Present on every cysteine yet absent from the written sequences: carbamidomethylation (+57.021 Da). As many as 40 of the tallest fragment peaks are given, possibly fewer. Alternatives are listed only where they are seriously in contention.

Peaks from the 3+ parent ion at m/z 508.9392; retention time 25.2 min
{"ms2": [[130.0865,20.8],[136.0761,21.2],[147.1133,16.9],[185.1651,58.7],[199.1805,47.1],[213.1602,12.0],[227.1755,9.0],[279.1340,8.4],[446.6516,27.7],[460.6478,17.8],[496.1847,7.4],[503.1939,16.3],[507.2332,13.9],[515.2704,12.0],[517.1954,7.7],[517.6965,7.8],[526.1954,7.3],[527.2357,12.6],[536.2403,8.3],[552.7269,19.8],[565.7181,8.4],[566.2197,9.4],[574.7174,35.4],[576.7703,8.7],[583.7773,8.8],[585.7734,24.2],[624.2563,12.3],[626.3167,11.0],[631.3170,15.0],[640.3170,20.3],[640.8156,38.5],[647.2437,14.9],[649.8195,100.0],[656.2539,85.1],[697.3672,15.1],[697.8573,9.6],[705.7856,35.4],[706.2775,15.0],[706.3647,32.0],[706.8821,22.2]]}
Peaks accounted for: -
Likeliest peptide: unknown
Precursor neutral mass: 1523.796 Da

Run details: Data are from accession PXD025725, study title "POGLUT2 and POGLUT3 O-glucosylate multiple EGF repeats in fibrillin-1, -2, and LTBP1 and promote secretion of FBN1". The biological material was derived from Homo sapiens. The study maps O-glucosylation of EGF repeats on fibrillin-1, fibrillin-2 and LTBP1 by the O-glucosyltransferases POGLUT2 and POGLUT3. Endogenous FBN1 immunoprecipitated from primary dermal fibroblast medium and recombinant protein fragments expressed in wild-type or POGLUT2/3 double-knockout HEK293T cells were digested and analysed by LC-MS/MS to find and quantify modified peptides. The sample: strain: HEK293T; material: recombinant protein purified from conditioned medium; genotype: wild type; protein: FBN1 C-terminal fragment. The digestion used trypsin. Mass spectrometer Q Exactive, fragmentation HCD.